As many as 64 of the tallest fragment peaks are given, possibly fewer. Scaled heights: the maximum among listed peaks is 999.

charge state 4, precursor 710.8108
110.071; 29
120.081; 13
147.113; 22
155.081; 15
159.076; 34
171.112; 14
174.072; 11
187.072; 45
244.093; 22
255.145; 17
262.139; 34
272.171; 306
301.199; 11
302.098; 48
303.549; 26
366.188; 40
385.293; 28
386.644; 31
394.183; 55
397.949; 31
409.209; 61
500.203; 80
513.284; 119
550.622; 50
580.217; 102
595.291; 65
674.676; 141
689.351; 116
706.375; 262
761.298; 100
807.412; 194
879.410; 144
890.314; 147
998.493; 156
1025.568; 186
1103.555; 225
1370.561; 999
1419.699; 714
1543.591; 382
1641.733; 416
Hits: {"GAGAHHDDEHEEEEHGPAQTPTVFDK": "90%"}
Modifications: none | Molecular formula: C119H170N36O46 | Theoretical neutral mass: 2839.2070 Da | Matched intensity: 28% | Source protein: Mitochondrial NADH:ubiquinone oxidoreductase 19 kDa subunit (CHLRE_02g100200v5, Q6QAY1) | Location: 26-51 | Protein's organism: Chlamydomonas reinhardtii | Order not shown by the fragments: G1-H5, H6-D8, E9-E14, H15-G16, P17-Q19, P21-V23
Fragment matches:
110.071; 29 [immonium H]
120.081; 13 [immonium F]
147.113; 22 [y1]
155.081; 15 [?]
159.076; 34 [?]
171.112; 14 [?]
174.072; 11 [?]
187.072; 45 [?]
244.093; 22 [?]
255.145; 17 [?]
262.139; 34 [y2]
272.171; 306 [?]
301.199; 11 [?]
302.098; 48 [?]
303.549; 26 [?]
366.188; 40 [a5]
385.293; 28 [?]
386.644; 31 [?]
394.183; 55 [b5]
397.949; 31 [?]
409.209; 61 [y3]
500.203; 80 [?]
513.284; 119 [?]
550.622; 50 [?]
580.217; 102 [?]
595.291; 65 [?]
674.676; 141 [?]
689.351; 116 [y6-NH3]
706.375; 262 [y6]
761.298; 100 [b8]
807.412; 194 [y7]
879.410; 144 [?]
890.314; 147 [?]
998.493; 156 [?]
1025.568; 186 [?]
1103.555; 225 [y10]
1370.561; 999 [?]
1419.699; 714 [?]
1543.591; 382 [b14]
1641.733; 416 [?]

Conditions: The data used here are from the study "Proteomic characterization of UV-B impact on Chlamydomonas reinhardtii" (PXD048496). Sample organism: Chlamydomonas reinhardtii. Digestion of the proteins employed trypsin. Instrument of acquisition: Q Exactive HF.